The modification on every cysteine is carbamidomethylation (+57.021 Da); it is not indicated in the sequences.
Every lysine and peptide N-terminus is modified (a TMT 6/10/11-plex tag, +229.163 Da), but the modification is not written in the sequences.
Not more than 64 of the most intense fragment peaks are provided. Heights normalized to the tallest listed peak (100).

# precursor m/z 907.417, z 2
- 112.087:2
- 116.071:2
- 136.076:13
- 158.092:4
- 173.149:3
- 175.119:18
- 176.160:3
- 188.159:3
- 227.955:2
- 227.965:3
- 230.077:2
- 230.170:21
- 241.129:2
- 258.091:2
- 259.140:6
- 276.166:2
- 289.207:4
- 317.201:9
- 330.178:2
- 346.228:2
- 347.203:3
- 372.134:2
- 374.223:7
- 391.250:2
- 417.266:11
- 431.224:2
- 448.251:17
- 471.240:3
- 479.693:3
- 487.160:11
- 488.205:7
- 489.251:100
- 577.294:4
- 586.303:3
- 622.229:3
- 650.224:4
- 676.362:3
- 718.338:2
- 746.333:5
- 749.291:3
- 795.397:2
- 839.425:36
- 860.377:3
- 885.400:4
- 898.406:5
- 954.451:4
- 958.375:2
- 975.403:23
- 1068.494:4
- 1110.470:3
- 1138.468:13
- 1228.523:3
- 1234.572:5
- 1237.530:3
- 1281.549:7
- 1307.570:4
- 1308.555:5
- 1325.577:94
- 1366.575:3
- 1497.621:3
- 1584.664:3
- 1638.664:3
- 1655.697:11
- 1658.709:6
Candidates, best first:
  SGDPCNDYVETATR: 0.99
PTMs: only the fixed ones | Molecular formula: C71[13C]4H117N20[15N]O29S | Calculated mass: 1812.8151 Da | Intensity explained: 85% | Observed mass: 1812.819 Da | Peptide ends: one end was not made by the enzyme
Peaks accounted for:
imm(R-NH3): 112.087
imm(Y): 136.076
y1-NH3: 158.092
y1: 175.119
internal ND: 230.077
whole tag: 230.170
internal PC: 258.091
y2-NH3: 259.140
y2: 276.166
a1: 289.207
b1: 317.201
y3-NH3: 330.178
a2: 346.228
y3: 347.203
internal PCN: 372.134
b2: 374.223
y4-NH3: 431.224
y4: 448.251
b3-H2O: 471.240
internal DPCN: 487.160
b3: 489.251
y5: 577.294
b4: 586.303
internal PCNDY: 650.224
y6: 676.362
a5: 718.338
b5: 746.333
internal PCNDYV: 749.291
y7: 839.425
b6: 860.377
precursor-H2O^2: 898.406
y8: 954.451
b7-NH3: 958.375
b7: 975.403
y9: 1068.494
a8: 1110.470
b8: 1138.468
y10: 1228.523
b9: 1237.530
y11-H2O: 1307.570
y11-NH3: 1308.555
y11: 1325.577
b10: 1366.575
y13: 1497.621

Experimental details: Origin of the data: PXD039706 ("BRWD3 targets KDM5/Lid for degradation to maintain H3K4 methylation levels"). organism=Drosophila melanogaster. Conditions of this sample: material: embryos; time: 18-24 h after egg laying; extract: anti-HA immunoprecipitation; mixed conditions: BRWD3-HA IP and Oregon-R control IP, 3 replicates each. The protein sample was treated with trypsin for digestion. Acquisition: HCD on Orbitrap Fusion.